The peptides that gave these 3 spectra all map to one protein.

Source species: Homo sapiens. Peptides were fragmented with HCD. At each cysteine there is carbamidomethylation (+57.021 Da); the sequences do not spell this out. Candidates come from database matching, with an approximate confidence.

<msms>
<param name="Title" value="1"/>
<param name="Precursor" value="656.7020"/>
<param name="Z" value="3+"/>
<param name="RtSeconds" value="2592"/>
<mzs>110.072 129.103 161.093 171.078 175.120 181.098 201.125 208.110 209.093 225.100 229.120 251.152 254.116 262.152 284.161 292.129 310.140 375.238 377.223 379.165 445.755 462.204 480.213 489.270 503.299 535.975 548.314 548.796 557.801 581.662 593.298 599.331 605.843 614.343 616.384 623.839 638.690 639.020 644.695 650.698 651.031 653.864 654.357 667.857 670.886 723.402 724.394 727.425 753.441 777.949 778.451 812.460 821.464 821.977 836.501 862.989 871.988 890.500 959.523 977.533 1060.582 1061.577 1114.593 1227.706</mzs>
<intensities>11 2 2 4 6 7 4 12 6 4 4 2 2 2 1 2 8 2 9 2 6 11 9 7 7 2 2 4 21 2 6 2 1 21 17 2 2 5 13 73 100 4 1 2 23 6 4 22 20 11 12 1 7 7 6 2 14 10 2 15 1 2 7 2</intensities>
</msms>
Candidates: {"QPTSTIILHSHHLQISR": 0.99}
Peak assignments: 175.120: y1; 262.152: y2; 375.238: y3; 503.299: y4; 616.384: y5; 753.441: y6; 377.223: y6^2; 890.500: y7; 445.755: y7^2; 977.533: y8; 489.270: y8^2; 1114.593: y9; 557.801: y9^2; 614.343: y10^2; 670.886: y11^2; 727.425: y12^2; 777.949: y13^2; 821.464: y14^2; 871.988: y15^2; 581.662: y15^3; 959.523: y8-H2O; 548.796: y9-H2O^2; 812.460: y14-H2O^2; 862.989: y15-H2O^2; 208.110: b2-H2O; 209.093: b2-NH3; 310.140: b3-NH3; 723.402: b7-H2O; 724.394: b7-NH3; 836.501: b8-H2O; 1060.582: b10-H2O; 1061.577: b10-NH3; 599.331: b11-H2O^2; 667.857: b12-H2O^2; 650.698: parent-H2O^3; 651.031: parent-NH3^3; 201.125: internal IS; 225.100: internal HS; 251.152: internal LH; 110.072: imm H; 778.451: y13^2 iso1

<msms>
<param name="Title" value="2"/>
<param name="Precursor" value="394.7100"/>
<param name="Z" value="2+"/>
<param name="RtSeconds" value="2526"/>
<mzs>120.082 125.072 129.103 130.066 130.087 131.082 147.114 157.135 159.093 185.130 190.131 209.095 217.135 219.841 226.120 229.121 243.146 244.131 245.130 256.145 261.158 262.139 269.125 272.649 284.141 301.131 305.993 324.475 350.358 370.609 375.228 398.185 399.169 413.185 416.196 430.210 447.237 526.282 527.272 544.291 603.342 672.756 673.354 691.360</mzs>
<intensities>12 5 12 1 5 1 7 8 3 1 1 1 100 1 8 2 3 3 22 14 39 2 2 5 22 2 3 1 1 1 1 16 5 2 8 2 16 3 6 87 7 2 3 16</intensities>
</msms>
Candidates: {"PFPWNK": 0.99}
Peak assignments: 147.114: y1; 261.158: y2; 447.237: y3; 544.291: y4; 272.649: y4^2; 691.360: y5; 245.130: b2; 129.103: y1-H2O; 130.087: y1-NH3; 243.146: y2-H2O; 244.131: y2-NH3; 430.210: y3-NH3; 526.282: y4-H2O; 217.135: a2; 256.145: internal PW-CO; 284.141: internal PW; 301.131: internal WN; 398.185: internal PWN; 120.082: imm F; 159.093: imm W

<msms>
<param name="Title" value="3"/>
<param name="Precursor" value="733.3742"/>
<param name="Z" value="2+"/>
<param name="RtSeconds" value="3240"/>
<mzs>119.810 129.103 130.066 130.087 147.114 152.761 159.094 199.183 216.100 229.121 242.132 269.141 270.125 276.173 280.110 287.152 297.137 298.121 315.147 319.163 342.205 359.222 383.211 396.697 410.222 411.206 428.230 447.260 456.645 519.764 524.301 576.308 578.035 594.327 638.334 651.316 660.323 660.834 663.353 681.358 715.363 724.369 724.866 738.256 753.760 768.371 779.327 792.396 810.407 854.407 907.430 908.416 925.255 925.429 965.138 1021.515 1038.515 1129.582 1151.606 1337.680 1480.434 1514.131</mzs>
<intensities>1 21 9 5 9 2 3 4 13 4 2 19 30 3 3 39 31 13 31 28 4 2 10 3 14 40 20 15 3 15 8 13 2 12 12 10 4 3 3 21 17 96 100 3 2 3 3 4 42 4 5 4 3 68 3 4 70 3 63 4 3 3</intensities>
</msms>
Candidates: {"QWLLDESFKGDK": 0.99}
Peak assignments: 147.114: y1; 319.163: y3; 447.260: y4; 594.327: y5; 681.358: y6; 810.407: y7; 925.429: y8; 1038.515: y9; 519.764: y9^2; 1151.606: y10; 576.308: y10^2; 1337.680: y11; 315.147: b2; 428.230: b3; 660.323: b11^2; 129.103: y1-H2O; 130.087: y1-NH3; 663.353: y6-H2O; 792.396: y7-H2O; 396.697: y7-H2O^2; 907.430: y8-H2O; 908.416: y8-NH3; 660.834: y11-NH3^2; 297.137: b2-H2O; 298.121: b2-NH3; 410.222: b3-H2O; 411.206: b3-NH3; 638.334: b5-H2O; 768.371: b6-NH3; 854.407: b7-H2O; 1129.582: b9-H2O; 651.316: b11-H2O^2; 287.152: a2; 724.369: parent-H2O^2; 724.866: parent-NH3^2; 229.121: internal LD; 276.173: internal FK; 342.205: internal LLD; 159.094: imm W

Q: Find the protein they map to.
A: Endoplasmic reticulum aminopeptidase 1 (ERAP1, Q9NZ08).

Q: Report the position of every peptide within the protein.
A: PFPWNK (46-51), QPTSTIILHSHHLQISR (88-104), QWLLDESFKGDK (815-826).

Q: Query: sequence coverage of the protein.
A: The peptides cover 35 of the 941 residues, i.e. 4%.